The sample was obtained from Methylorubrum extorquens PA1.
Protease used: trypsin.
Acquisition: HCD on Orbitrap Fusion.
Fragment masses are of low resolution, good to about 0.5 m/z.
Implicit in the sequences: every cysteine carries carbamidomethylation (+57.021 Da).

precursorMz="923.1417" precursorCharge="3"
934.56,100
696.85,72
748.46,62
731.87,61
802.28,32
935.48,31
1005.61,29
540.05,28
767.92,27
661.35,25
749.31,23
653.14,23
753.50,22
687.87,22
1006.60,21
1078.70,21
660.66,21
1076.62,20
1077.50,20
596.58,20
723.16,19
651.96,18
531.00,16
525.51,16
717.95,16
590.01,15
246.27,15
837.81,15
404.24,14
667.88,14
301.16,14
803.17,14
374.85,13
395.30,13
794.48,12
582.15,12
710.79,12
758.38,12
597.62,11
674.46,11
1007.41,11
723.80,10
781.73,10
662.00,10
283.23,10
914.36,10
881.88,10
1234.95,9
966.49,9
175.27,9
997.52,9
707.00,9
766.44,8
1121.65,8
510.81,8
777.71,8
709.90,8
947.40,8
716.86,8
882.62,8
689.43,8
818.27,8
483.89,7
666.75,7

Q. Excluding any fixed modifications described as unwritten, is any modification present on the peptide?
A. No modifications to list.

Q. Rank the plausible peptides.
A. SAPLRLDPDILEAAASAAAWPFEEAR 99%

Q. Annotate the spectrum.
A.
ion	m/z
y1	175.27
y2	246.27
y6	748.46
y6 2+	374.85
y7	934.56
y8	1005.61
y9	1076.62
b5	525.51
b7	753.50
b10	1078.70
b10 2+	540.05
b11 2+	596.58
b13 2+	696.85
b14 2+	731.87
b14-H2O 2+	723.16
b16-H2O 2+	802.28
y6 isotope	749.31
y7 isotope	935.48
y8 isotope	1006.60

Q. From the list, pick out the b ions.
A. b5, b7, b10, b11, b13 and b14.